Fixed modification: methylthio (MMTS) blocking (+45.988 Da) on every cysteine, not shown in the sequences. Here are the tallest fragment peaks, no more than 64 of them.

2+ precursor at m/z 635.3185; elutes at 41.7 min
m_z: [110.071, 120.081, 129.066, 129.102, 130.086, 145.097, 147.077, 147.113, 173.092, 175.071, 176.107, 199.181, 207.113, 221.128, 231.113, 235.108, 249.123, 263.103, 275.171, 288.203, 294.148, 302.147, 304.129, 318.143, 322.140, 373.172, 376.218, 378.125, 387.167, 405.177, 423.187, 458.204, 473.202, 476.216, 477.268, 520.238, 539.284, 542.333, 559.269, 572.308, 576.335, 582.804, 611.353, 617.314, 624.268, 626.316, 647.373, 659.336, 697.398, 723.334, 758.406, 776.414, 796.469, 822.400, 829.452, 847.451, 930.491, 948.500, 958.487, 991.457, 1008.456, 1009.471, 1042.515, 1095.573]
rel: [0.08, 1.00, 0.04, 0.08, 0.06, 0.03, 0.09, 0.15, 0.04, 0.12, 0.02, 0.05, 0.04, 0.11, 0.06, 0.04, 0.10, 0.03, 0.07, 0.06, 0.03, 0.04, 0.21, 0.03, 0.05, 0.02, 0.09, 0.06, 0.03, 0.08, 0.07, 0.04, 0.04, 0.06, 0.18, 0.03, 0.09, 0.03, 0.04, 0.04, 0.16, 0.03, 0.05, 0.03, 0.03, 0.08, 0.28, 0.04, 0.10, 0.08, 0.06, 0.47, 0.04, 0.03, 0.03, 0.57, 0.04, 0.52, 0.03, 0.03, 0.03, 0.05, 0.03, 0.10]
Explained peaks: y1 +K (147.11) | y3 +GA (275.17) | y4 +T (376.22) | y5 +T (477.27) | y6 +V (576.34) | y7 +A (647.37) | y8 +E (776.41) | y9 +A (847.45) | y10 +T (948.50) | y11 +F (1095.57) | b2 +SS (175.07) | b3 +F (322.14) | b4 +T (423.19) | y1-H2O (129.10) | y1-NH3 (130.09) | y8-H2O (758.41) | y10-H2O (930.49) | y11-H2O++ (539.28) | y12-H2O++ (582.80) | b3-H2O (304.13) | b4-H2O (405.18) | b5-H2O (476.22) | a2 (147.08) | a3 (294.15) | precursor-H2O++ (626.32) | int(GA) (129.07) | int(TA-CO) (145.10) | int(TA) (173.09) | int(SF-CO) (207.11) | int(FT-CO) (221.13) | int(FT-H2O) (231.11) | int(SF) (235.11) | int(FT) (249.12) | int(TAEA) (373.17) | imm F (120.08)
Putative IDs:
1) SSFTAEAVTTGAK | 99%
Modified residues: none
Monoisotopic mass: 1268.6248 Da
Bond coverage: 10 of 12
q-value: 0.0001
Protein match: Titin (Ttn, A0A8I5ZUN3)
Protein's organism: Rattus norvegicus
Precursor neutral mass: 1268.622 Da

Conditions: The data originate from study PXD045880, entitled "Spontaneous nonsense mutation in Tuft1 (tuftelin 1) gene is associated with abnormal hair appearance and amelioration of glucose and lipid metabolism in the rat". The sample under study is from Rattus norvegicus. The study asks how a spontaneous nonsense mutation in the Tuft1 gene, found in the BXH6 recombinant inbred rat strain, affects glucose and lipid metabolism. Liver proteomes of four wild-type and four Tuft1 mutant BXH6 rats were compared by label-free DDA proteomics. The sample: strain: BXH6 recombinant inbred; material: liver; genotype: Tuft1 nonsense mutant. Digested with trypsin. Instrument = Orbitrap Exploris 480; fragmentation = HCD.